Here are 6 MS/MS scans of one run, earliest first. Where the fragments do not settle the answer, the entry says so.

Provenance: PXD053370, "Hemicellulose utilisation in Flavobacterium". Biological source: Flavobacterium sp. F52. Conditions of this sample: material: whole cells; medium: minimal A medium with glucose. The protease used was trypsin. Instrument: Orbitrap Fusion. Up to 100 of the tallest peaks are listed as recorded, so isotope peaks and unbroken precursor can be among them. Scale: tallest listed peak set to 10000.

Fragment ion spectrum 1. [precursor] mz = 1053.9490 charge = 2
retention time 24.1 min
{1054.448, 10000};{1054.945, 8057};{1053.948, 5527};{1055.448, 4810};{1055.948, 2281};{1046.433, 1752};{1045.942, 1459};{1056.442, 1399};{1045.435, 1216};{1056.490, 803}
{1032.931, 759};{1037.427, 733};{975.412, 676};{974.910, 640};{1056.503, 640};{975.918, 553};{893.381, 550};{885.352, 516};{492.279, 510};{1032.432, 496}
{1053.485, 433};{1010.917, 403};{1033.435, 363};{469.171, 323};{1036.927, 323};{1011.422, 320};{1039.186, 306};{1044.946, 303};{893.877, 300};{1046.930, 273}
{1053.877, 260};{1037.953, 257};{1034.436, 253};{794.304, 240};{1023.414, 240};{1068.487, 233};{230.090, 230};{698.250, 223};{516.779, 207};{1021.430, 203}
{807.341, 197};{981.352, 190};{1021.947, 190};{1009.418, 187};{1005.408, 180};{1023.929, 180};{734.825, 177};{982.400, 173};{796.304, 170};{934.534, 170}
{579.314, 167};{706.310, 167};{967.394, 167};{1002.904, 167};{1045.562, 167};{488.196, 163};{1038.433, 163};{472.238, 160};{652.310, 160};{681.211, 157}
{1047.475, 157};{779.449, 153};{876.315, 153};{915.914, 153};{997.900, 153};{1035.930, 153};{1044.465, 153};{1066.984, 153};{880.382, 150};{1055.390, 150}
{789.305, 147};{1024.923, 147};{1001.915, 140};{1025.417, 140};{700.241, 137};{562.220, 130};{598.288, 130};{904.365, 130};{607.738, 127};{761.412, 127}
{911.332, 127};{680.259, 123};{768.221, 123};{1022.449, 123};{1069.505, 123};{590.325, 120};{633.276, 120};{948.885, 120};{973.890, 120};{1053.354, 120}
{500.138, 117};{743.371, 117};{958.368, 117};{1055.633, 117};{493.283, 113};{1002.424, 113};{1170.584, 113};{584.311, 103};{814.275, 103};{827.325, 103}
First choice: SAYM[Oxidation]NDLNNGTDDTSPTFK
Assignment confidence: 90%
Molecular formula: C87H131N23O36S | Share of listed intensity explained: 64% | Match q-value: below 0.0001 | Observed mass: 2105.883 Da
Peak assignments:
- 1054.448: precursor(2+) 13C
- 1054.945: precursor(2+) 13C2
- 1053.948: precursor(2+)
- 1055.448: precursor(2+) 13C3
- 1045.942: precursor-NH3(2+) 13C
- 1045.435: precursor-NH3(2+)
- 975.412: b9-CH4SO
- 974.910: y17(2+)
- 893.381: y16(2+)
- 492.279: y4
- 1032.432: b10-CH4SO
- 1033.435: b10-CH4SO 13C
- 469.171: b4
- 1044.946: precursor-H2O(2+)
- 893.877: y16(2+) 13C
- 1034.436: b10-CH4SO 13C2
- 794.304: b7-NH3
- 1068.487: y10
- 698.250: b6
- 1021.947: precursor-CH4SO(2+)
- 579.314: y5
- 681.211: b6-NH3
- 1001.915: y18-NH3(2+)
- 1022.449: precursor-CH4SO(2+) 13C
- 493.283: y4 13C
- 1002.424: y18-NH3(2+) 13C

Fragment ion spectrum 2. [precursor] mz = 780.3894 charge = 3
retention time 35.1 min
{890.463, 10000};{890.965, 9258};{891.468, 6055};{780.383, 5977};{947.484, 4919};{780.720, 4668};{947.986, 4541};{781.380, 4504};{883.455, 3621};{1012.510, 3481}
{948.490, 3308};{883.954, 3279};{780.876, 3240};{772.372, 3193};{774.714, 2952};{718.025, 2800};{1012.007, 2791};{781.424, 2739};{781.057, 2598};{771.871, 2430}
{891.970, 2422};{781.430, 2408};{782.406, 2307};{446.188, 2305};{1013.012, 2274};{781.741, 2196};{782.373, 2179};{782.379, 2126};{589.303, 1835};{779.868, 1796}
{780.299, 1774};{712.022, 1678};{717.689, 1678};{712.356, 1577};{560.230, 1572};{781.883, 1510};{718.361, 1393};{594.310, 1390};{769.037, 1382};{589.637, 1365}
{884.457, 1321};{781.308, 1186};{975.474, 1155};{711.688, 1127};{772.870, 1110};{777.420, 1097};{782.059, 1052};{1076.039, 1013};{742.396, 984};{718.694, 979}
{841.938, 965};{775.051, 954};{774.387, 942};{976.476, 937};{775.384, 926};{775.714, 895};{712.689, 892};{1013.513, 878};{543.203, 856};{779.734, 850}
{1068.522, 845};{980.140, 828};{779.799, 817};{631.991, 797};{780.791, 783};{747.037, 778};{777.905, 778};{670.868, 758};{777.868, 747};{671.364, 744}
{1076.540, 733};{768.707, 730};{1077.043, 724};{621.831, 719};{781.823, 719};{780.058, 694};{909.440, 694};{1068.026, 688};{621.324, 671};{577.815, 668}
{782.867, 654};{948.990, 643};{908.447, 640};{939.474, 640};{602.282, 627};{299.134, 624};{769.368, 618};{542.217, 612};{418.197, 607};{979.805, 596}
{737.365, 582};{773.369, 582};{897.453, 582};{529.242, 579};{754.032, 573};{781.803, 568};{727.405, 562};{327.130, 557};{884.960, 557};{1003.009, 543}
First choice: TSQENPNDIVSAYKDNVAFVK
Assignment confidence: 99%
Molecular formula: C102H159N27O36 | Share of listed intensity explained: 54% | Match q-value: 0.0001 | Observed mass: 2338.146 Da
Peak assignments:
- 890.463: y16(2+)
- 890.965: y16(2+) 13C
- 891.468: y16(2+) 13C2
- 780.383: precursor(3+)
- 947.484: y17(2+)
- 780.720: precursor(3+) 13C
- 947.986: y17(2+) 13C
- 1012.510: y18(2+) 13C
- 948.490: y17(2+) 13C2
- 774.714: precursor-NH3(3+)
- 718.025: y19(3+) 13C
- 1012.007: y18(2+)
- 781.057: precursor(3+) 13C2
- 891.970: y16(2+) 13C3
- 446.188: b4
- 1013.012: y18(2+) 13C2
- 717.689: y19(3+)
- 560.230: b5
- 718.361: y19(3+) 13C2
- 1076.039: y19(2+)
- 718.694: y19(3+) 13C3
- 841.938: y15(2+)
- 775.051: precursor-NH3(3+) 13C
- 774.387: precursor-H2O(3+)
- 775.384: precursor-NH3(3+) 13C2
- 775.714: precursor-NH3(3+) 13C3
- 1013.513: y18(2+) 13C3
- 543.203: b5-NH3
- 670.868: y12(2+)
- 671.364: y12(2+) 13C
- 1076.540: y19(2+) 13C
- 1077.043: y19(2+) 13C2
- 621.831: y11(2+) 13C
- 621.324: y11(2+)
- 577.815: y10(2+)
- 948.990: y17(2+) 13C3
- 299.134: b3-H2O
- 542.217: b5-H2O
- 727.405: y13(2+)
- 327.130: PND internal
- 1003.009: y18-H2O(2+)

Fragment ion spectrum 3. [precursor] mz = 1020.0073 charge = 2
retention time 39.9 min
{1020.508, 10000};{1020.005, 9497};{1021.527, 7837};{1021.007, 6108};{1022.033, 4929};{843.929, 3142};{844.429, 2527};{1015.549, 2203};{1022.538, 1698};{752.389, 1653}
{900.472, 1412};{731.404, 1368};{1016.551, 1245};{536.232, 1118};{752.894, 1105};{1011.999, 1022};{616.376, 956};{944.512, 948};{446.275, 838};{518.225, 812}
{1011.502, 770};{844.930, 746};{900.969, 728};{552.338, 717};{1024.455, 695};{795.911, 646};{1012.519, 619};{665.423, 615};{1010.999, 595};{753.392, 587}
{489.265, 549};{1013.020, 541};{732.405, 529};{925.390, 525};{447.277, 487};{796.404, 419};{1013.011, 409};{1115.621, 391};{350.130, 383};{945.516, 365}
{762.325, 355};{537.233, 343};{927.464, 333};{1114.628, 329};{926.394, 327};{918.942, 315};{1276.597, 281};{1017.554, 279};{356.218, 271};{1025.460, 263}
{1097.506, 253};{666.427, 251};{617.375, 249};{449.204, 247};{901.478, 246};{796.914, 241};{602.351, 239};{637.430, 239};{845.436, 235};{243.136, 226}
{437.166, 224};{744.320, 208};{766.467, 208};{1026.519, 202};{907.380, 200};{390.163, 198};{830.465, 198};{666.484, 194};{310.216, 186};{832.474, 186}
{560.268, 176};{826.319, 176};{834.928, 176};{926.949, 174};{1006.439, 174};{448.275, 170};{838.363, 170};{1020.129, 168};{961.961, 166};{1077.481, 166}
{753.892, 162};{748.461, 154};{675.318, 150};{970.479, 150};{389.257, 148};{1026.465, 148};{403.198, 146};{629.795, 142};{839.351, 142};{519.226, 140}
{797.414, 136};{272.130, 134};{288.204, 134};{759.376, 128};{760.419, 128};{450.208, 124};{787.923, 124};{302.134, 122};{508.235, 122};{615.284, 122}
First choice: VSFDSPEYVANVDGIGTLR
Assignment confidence: 99%
Molecular formula: C90H139N23O31 | Share of listed intensity explained: 59% | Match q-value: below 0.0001 | Observed mass: 2038.000 Da
Peak assignments:
- 1020.508: precursor(2+) 13C
- 1020.005: precursor(2+)
- 1021.007: precursor(2+) 13C2
- 1015.549: y10
- 752.389: y14(2+)
- 731.404: y7
- 1016.551: y10 13C
- 536.232: b5
- 752.894: y14(2+) 13C
- 1011.999: precursor-H2O(2+) 13C2
- 616.376: y6
- 944.512: y9
- 446.275: y4
- 518.225: b5-H2O
- 1011.502: precursor-H2O(2+) 13C
- 1024.455: b9
- 795.911: y15(2+)
- 1010.999: precursor-H2O(2+)
- 753.392: y14(2+) 13C2
- 732.405: y7 13C
- 925.390: b8
- 447.277: y4 13C
- 945.516: y9 13C
- 762.325: b7
- 537.233: b5 13C
- 1114.628: y11
- 926.394: b8 13C
- 1017.554: y10 13C2
- 1025.460: b9 13C
- 617.375: y6 13C
- 449.204: b4
- 437.166: SFDS internal
- 744.320: b7-H2O
- 907.380: b8-H2O
- 390.163: PEY internal
- 830.465: y8
- 560.268: PEYVA internal
- 926.949: y17(2+)
- 1006.439: b9-H2O
- 961.961: y18-NH3(2+)
- 1077.481: b10-H2O
- 753.892: y14(2+) 13C3
- 970.479: y18(2+)
- 389.257: y3
- 1026.465: b9 13C2
- 519.226: b5-H2O 13C
- 288.204: y2
- 450.208: b4 13C
- 508.235: a5
- 615.284: b6-H2O

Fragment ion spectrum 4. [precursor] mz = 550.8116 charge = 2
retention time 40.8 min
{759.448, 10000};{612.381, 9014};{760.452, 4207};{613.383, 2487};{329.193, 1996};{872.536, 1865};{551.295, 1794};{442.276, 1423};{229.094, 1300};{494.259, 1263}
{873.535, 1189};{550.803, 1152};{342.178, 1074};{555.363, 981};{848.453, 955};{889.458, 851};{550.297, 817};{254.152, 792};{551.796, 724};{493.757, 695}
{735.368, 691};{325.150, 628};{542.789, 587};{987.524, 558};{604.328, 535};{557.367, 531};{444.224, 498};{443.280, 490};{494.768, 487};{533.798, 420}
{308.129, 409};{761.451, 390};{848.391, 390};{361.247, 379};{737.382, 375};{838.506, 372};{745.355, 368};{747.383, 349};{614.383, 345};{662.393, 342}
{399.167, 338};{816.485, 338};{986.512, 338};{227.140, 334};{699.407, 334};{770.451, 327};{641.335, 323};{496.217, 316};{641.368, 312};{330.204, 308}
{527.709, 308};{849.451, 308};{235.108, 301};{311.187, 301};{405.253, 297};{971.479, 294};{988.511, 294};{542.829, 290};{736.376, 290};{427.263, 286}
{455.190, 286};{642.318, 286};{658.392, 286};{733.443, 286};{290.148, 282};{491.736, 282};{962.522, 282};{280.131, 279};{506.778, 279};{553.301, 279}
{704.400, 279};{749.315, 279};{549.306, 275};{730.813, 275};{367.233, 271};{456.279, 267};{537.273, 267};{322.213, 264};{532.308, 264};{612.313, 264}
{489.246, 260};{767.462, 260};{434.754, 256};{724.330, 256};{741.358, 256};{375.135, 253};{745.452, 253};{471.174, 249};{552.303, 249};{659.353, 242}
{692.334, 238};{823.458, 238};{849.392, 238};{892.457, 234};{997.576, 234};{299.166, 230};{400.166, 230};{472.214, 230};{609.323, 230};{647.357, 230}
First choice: NNLFGLIPGR
Assignment confidence: 70%
Lower-ranked matches: NNLFGLLPGR (30%)
The I/L forms fit the peaks equally well.
Observed mass: 1099.609 Da
Peak assignments, assuming the first:
- 759.448: y7
- 612.381: y6
- 760.452: y7 13C
- 613.383: y6 13C
- 329.193: y3
- 872.536: y8
- 442.276: y4
- 229.094: b2
- 873.535: y8 13C
- 342.178: b3
- 555.363: y5
- 325.150: b3-NH3
- 443.280: y4 13C
- 761.451: y7 13C2
- 614.383: y6 13C2
- 641.335: b6-H2O
- 642.318: b6-NH3
- 489.246: b4
- 659.353: b6
- 472.214: b4-NH3

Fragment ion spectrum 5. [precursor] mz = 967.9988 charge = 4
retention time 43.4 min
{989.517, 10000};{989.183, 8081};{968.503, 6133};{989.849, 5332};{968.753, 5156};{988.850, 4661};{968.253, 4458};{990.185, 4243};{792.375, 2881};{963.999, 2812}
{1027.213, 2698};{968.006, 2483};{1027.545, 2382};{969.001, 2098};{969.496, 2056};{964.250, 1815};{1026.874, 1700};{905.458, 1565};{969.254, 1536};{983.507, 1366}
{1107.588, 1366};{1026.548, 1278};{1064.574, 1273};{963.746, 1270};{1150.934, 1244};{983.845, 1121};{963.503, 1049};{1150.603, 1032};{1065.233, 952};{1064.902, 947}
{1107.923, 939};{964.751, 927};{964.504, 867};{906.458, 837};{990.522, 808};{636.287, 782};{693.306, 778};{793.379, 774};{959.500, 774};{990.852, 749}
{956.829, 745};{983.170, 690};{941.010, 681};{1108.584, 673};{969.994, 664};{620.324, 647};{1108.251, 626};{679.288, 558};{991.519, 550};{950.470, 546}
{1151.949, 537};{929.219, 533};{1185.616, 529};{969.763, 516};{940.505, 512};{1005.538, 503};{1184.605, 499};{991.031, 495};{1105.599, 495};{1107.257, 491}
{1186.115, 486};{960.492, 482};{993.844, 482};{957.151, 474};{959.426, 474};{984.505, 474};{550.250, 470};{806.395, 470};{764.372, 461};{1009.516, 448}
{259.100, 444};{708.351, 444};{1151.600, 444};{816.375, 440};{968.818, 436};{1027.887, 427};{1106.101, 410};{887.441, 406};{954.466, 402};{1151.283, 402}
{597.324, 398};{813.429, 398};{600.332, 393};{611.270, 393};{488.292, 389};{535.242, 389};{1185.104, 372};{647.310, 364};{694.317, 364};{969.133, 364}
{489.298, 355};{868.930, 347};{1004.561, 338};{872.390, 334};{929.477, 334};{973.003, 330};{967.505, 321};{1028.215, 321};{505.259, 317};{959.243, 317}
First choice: VGTYEELIPTADLVC[Carbamidomethyl]NLTPDKQHTAVVTAIMPLMK
Assignment confidence: 90%
Molecular formula: C171H282N42O53S3 | Share of listed intensity explained: 64% | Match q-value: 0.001 | Observed mass: 3867.966 Da
Peak assignments:
- 989.517: y27(3+) 13C2
- 989.183: y27(3+) 13C
- 968.503: precursor(4+) 13C2
- 989.849: y27(3+) 13C3
- 968.753: precursor(4+) 13C3
- 988.850: y27(3+)
- 968.253: precursor(4+) 13C
- 792.375: b7
- 963.999: precursor-NH3(4+) 13C
- 1027.213: y28(3+) 13C2
- 968.006: precursor(4+)
- 1027.545: y28(3+) 13C3
- 964.250: precursor-NH3(4+) 13C2
- 1026.874: y28(3+) 13C
- 905.458: b8
- 1107.588: y30(3+) 13C
- 1026.548: y28(3+)
- 963.746: precursor-NH3(4+)
- 963.503: precursor-H2O(4+)
- 1107.923: y30(3+) 13C2
- 964.504: precursor-NH3(4+) 13C3
- 906.458: b8 13C
- 793.379: b7 13C
- 941.010: y17(2+) 13C
- 1108.251: y30(3+) 13C3
- 679.288: b6
- 1185.616: y21(2+) 13C2
- 940.505: y17(2+)
- 1184.605: y21(2+)
- 1107.257: y30(3+)
- 1186.115: y21(2+) 13C3
- 550.250: b5
- 887.441: b8-H2O
- 597.324: PTADLV internal
- 488.292: y4
- 535.242: YEEL internal
- 1185.104: y21(2+) 13C

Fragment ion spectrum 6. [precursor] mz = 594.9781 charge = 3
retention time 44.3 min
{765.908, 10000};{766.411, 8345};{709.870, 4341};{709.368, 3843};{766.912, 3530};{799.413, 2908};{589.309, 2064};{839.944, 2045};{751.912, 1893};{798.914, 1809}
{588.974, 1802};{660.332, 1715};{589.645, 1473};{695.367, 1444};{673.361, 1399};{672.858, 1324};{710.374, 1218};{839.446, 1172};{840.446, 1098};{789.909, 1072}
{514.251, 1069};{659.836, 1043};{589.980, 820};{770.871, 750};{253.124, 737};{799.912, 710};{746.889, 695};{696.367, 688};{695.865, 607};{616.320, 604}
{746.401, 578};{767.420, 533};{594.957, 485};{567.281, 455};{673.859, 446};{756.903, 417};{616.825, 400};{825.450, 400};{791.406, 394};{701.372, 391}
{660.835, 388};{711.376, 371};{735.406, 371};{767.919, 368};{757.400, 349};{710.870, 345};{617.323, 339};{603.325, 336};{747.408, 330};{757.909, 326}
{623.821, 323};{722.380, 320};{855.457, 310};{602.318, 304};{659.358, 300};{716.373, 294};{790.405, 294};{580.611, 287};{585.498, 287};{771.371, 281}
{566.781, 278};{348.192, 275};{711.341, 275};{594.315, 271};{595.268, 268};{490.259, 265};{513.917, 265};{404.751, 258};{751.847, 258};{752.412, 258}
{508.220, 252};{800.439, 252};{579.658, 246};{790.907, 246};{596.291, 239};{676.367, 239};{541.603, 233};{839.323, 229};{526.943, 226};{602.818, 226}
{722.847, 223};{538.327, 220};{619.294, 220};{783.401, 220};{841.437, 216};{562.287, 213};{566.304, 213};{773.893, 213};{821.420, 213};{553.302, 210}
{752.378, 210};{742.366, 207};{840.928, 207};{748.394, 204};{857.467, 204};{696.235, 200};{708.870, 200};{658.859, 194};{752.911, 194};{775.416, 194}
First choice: SVFDKVEEIRDVLFS
Assignment confidence: 99%
Molecular formula: C81H127N19O26 | Share of listed intensity explained: 66% | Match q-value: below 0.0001 | Observed mass: 1781.912 Da
Peak assignments:
- 765.908: b13(2+)
- 766.411: b13(2+) 13C
- 709.870: b12(2+) 13C
- 709.368: b12(2+)
- 766.912: b13(2+) 13C2
- 799.413: y13(2+) 13C
- 589.309: precursor-H2O(3+) 13C
- 839.944: y14-NH3(2+)
- 798.914: y13(2+)
- 588.974: precursor-H2O(3+)
- 589.645: precursor-H2O(3+) 13C2
- 710.374: b12(2+) 13C2
- 839.446: b14(2+)
- 840.446: y14-NH3(2+) 13C
- 789.909: y13-H2O(2+)
- 659.836: b11(2+)
- 589.980: precursor-H2O(3+) 13C3
- 799.912: y13(2+) 13C2
- 767.420: b13(2+) 13C3
- 756.903: b13-H2O(2+)
- 791.406: y13-H2O(2+) 13C3
- 757.400: b13-H2O(2+) 13C
- 710.870: b12(2+) 13C3
- 603.325: b10(2+) 13C2
- 602.318: b10(2+)
- 659.358: y11-NH3(2+)
- 716.373: y12-H2O(2+)
- 790.405: y13-H2O(2+) 13C
- 348.192: y3-H2O
- 790.907: y13-H2O(2+) 13C2
- 676.367: b6
- 602.818: b10(2+) 13C
- 562.287: y5-H2O
- 658.859: y11-H2O(2+)